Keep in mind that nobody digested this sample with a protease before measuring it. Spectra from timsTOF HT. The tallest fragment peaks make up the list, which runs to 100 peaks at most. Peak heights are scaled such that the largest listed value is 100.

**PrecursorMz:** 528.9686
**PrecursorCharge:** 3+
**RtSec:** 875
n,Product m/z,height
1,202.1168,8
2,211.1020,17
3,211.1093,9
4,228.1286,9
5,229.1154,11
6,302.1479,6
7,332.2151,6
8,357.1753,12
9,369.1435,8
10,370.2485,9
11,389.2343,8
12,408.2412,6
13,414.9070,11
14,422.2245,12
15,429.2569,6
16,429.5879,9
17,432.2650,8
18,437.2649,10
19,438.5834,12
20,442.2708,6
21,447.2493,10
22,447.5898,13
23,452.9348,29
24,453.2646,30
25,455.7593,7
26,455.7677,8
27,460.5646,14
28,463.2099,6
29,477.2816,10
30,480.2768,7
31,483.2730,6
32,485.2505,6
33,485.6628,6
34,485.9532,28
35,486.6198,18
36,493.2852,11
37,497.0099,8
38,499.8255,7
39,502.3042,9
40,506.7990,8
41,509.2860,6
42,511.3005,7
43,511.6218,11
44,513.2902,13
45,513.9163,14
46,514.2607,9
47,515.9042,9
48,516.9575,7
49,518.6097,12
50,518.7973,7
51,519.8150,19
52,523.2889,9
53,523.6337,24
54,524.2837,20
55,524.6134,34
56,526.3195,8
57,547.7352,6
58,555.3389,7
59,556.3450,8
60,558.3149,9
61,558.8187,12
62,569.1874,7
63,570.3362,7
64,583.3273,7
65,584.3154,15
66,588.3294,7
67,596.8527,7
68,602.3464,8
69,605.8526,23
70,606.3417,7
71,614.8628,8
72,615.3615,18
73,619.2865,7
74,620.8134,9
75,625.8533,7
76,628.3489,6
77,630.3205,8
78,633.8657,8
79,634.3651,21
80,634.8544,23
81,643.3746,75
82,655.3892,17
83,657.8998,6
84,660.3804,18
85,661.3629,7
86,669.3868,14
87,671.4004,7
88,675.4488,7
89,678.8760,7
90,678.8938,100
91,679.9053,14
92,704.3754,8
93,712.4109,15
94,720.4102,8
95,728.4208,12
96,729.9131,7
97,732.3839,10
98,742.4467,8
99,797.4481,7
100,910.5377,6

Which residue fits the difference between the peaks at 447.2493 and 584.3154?
Taking the difference yields 137.0661, in agreement with histidine (H), residue mass 137.0589.

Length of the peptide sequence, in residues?
14 residues in total.

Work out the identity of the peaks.
447.25: y4 | 584.32: y5 | 558.31: y9++ | 614.86: y10++ | 643.37: y11++ | 678.89: y12++ | 728.42: y13++ | 485.95: y13+++ | 229.12: b2 | 357.18: b4 | 633.87: b11++ | 669.39: b12++ | 605.85: y10-H2O++ | 606.34: y10-NH3++ | 634.37: y11-H2O++ | 634.85: y11-NH3++ | 211.11: b2-H2O | 660.38: b12-H2O++ | 523.29: parent-NH3+++ | 558.82: y9++ M+1

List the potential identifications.
(ac)-SVAGLKKQFHKATQ
ID confidence: 0.99